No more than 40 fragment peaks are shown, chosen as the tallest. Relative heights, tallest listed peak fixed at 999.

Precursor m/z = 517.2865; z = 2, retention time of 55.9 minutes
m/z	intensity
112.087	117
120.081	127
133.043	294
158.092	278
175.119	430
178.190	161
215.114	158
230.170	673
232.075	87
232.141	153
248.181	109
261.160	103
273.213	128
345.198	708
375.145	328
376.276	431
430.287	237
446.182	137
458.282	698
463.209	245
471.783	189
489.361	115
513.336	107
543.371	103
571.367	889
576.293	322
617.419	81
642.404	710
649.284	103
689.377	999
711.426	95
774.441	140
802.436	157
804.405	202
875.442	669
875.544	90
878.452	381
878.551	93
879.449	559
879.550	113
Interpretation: [+229.1629]-DILAC[+57.0215]GR
Chance of being right: 99%
Modified residues: a TMT 6/10/11-plex tag on the N-terminus and carbamidomethylation on C5; Calculated mass: 1032.5589 Da; Precursor mass error: -0.4 ppm; Bonds covered: 6 of 6; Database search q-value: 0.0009; Protein: Tight junction protein 2 (TJP2, Q9UDY2); Residues: 597-603; Residues the ladder does not order: none
Annotation:
y1 +R	175.119
y2 +G	232.141
y4 +AC[+57.0215]	463.209
y5 +L	576.293
y6 +I	689.377
b1 +[+229.1629]-D	345.198
b2 +I	458.282
b3 +L	571.367
b4 +A	642.404
b5 +C[+57.0215]	802.436
y1-NH3	158.092
y2-NH3	215.114
y3-NH3	375.145
y4-NH3	446.182
a2	430.287
a3	543.371
a5	774.441
int(AC[+57.0215])	232.075
imm R-NH3	112.087
imm C(cam)	133.043
whole tag	230.170

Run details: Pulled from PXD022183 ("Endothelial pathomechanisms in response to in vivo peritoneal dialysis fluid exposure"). Organism: Homo sapiens. Enzymatic digestion was performed using trypsin. The peptide ions were fragmented by HCD; the mass spectrometer was Q Exactive.